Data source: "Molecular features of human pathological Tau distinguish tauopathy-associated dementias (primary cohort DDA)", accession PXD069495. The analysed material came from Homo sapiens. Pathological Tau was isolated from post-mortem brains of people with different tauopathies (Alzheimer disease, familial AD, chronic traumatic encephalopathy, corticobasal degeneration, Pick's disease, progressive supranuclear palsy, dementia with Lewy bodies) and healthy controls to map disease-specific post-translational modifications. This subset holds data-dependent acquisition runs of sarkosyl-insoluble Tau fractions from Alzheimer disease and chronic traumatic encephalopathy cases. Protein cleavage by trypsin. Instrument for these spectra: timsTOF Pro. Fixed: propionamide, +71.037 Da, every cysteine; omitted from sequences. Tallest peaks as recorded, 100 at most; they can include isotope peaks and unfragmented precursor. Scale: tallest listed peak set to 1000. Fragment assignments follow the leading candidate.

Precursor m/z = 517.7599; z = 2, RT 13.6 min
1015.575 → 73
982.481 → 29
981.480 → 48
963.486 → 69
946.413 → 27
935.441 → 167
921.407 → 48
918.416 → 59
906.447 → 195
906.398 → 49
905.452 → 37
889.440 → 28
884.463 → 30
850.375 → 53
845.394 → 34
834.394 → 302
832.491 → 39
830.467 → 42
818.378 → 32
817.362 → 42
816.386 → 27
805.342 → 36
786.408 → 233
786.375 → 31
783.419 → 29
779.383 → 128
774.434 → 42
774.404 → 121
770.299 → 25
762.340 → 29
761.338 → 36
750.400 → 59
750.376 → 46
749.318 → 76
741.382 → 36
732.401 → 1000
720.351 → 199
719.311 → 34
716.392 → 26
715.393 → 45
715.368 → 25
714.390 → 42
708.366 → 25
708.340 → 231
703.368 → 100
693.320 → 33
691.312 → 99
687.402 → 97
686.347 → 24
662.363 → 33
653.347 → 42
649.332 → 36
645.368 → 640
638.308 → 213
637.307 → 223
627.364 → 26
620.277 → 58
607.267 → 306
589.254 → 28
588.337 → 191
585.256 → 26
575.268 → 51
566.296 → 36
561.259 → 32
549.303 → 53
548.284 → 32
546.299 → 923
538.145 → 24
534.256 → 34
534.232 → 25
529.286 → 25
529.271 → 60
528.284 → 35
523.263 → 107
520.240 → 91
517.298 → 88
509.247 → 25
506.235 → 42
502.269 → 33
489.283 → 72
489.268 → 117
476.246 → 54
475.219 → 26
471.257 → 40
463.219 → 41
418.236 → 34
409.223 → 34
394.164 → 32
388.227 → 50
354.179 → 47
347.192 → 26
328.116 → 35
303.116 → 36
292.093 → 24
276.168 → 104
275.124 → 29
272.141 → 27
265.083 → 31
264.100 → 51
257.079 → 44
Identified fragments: 388.227 y3 +NVR, 489.283 y4 +T, 546.299 y5 +G, 645.368 y6 +V, 732.401 y7 +S, 906.447 y8 +C, 303.116 b3 +GAC, 761.338 b8, 528.284 y5-H2O, 529.271 y5-NH3, 627.364 y6-H2O, 714.390 y7-H2O, 715.368 y7-NH3, 509.247 parent-NH3++, 529.286 y5-H2O M+1, 762.340 b8 M+1
Best match: GACSVGTNVR
Reliability: 0.99
Chemical formula: C40H71N15O15S; Monoisotopic mass: 1033.4975 Da; Precursor error: +7.5 ppm; Intensity explained: 36%; Bond coverage: 7 of 9; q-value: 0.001; Protein's organism: Homo sapiens; Order not shown by the fragments: G1-A2, V9-R10